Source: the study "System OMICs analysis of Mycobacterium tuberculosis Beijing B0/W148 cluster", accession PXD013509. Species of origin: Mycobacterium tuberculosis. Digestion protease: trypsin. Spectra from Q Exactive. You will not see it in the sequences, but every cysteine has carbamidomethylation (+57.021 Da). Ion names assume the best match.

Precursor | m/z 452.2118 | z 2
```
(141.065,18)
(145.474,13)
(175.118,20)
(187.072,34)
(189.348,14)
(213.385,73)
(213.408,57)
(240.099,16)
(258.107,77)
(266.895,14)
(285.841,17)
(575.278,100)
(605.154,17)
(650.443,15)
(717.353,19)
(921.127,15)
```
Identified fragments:
| m/z | ion |
|---|---|
| 175.118 | y1 |
| 575.278 | y5 |
| 717.353 | y7 |
| 187.072 | b2 |
| 258.107 | b3 |
| 240.099 | b3-H2O |
Top candidate: ADAAPTSDR
Certainty: very strong, 99%
Molecular formula: C35H58N12O16
Error: -0.4 ppm
Matched intensity: 51%
Protein: Phenolphthiocerol/phthiocerol polyketide synthase subunit E (ppsE, P9WQE1)
Observed mass: 902.409 Da
Order not shown by the fragments: A1-D2, P5-D8